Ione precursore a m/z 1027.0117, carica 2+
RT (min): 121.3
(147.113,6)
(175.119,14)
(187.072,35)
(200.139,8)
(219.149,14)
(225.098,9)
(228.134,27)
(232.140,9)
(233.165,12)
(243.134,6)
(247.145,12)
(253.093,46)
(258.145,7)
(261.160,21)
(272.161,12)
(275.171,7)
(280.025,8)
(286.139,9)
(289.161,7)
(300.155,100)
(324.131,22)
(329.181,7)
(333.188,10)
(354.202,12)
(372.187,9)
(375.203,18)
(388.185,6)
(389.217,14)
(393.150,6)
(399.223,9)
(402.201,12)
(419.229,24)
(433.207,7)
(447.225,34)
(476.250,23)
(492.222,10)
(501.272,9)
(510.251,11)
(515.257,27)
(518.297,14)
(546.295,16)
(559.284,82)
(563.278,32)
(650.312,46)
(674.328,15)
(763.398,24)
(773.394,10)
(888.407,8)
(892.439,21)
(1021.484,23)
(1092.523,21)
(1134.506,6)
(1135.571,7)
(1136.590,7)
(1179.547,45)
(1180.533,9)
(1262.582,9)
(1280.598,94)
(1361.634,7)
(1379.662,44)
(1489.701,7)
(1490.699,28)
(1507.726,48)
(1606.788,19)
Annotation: 300.16 [b3]; 1280.60 [y12]; 1507.73 [y14]; 650.31 [y6]; 1179.55 [y11]; 1379.66 [y13]; 187.07 [b2]; 447.23 [b4]; 563.28 [y5]; 1490.70 [y14-NH3]; 228.13 [int VQ]; 763.40 [y7]; 419.23 [a4]; 1021.48 [y9]; 476.25 [y4]; 261.16 [int LF]; 892.44 [y8]; 1092.52 [y10]; 1606.79 [y15]; 375.20 [int FVQ]; 546.30 [b5]; 518.30 [a5]; 219.15 [int FV-CO]; 389.22 [y3]; 233.17 [int LF-CO]; 247.15 [int FV]; 272.16 [a3]; 1262.58 [y12-H2O]; 372.19 [y3-NH3]; 200.14 [int VQ-CO]; 275.17 [y2]; 1489.70 [y14-H2O]; 258.15 [y2-NH3]; 329.18 [int QVT]; 147.11 [y1]; 243.13 [int EL]
Call: GELFVQVTSAEELSSSNQK
Match confidence: 0.99
PTMs: none
Molecular formula: C87H141N23O34
Bond coverage: 17 of 18
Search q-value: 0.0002
Protein: Oligomycin sensitivity conferral protein (atp-3, Q7JNG1)
Residues: 152-170
Protein's organism: Caenorhabditis elegans
Neutral mass: 2052.009 Da

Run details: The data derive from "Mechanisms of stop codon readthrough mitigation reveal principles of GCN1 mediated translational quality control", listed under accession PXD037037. Organisms in this study: Caenorhabditis elegans and Homo sapiens. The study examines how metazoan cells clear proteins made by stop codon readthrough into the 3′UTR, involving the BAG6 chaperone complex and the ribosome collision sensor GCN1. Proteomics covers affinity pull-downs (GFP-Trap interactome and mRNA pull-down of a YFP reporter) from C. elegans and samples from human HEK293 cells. Cleavage enzyme: trypsin. Tandem mass spectra were obtained on Q Exactive HF by means of HCD fragmentation.